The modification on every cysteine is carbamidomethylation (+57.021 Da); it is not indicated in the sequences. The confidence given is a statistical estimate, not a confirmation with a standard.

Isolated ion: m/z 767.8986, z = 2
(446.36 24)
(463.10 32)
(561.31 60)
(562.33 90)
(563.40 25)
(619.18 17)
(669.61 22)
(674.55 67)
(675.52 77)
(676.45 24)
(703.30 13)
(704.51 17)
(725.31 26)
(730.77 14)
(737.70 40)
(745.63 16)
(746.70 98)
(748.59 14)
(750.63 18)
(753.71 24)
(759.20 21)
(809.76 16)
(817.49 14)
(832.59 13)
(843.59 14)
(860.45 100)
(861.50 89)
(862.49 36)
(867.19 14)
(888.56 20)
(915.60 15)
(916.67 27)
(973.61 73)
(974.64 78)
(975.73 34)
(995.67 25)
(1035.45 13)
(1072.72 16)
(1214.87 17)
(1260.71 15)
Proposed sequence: [Carbamyl]-GFSQVLWLDGIEK [very likely, 85%]
Chemical formula: C71H107N17O21
Theoretical neutral mass: 1533.7827 Da
Explained intensity: 54%
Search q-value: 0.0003
From protein: Branched-chain-amino-acid aminotransferase 2 (ilvK, P39576)
Precursor neutral mass: 1533.783 Da
Residues the ladder does not order: G1-Q4, G10-K13
Fragment matches:
  446.36 y4
  463.10 b4
  561.31 y5
  562.33 b5
  563.40 b5 isotope
  674.55 y6
  675.52 b6
  676.45 b6 isotope
  759.20 precursor-18^2
  843.59 b7-18 or y7-17
  860.45 y7
  973.61 y8
  974.64 b8
  975.73 b8 isotope
  1072.72 y9

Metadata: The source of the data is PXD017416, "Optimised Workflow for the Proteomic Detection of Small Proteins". The biological source of the sample is Bacillus subtilis subsp. subtilis str. 168. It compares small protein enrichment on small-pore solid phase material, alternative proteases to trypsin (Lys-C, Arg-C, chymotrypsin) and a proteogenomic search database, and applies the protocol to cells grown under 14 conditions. Experimental condition: strain: 168 trp+; material: cells; extract: Lys-C digest; method: LTQ Orbitrap Elite, CID. Digestion was done with trypsin. Tandem mass spectra were obtained by CID. The fragment scans are low resolution (about ±0.5 m/z).